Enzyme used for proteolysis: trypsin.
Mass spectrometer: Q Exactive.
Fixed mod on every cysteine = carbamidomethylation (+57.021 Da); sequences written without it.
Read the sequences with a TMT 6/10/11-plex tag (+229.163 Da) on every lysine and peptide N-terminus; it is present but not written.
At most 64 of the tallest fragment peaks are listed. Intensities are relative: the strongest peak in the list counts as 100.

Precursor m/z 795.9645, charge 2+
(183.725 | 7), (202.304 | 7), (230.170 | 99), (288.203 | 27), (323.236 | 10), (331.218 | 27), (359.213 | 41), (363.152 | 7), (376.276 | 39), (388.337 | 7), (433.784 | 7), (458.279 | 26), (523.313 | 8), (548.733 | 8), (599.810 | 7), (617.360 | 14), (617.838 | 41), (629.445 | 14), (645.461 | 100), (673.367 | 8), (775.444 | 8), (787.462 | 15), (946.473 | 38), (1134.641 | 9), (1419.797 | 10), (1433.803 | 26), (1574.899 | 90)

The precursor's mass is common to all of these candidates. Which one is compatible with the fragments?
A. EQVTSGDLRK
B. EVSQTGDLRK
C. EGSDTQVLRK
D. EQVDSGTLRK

Option B: EVSQTGDLRK. Tally of matched b and y ions: 4 for A, 6 for B, 4 for C and 4 for D.

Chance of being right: 99%
Fragment matches:
230.17  intact tag
331.22  a1
359.21  b1
376.28  y1
458.28  b2
599.81  b9-NH3++
645.46  y3
673.37  b4
787.46  prec-NH3++
946.47  b7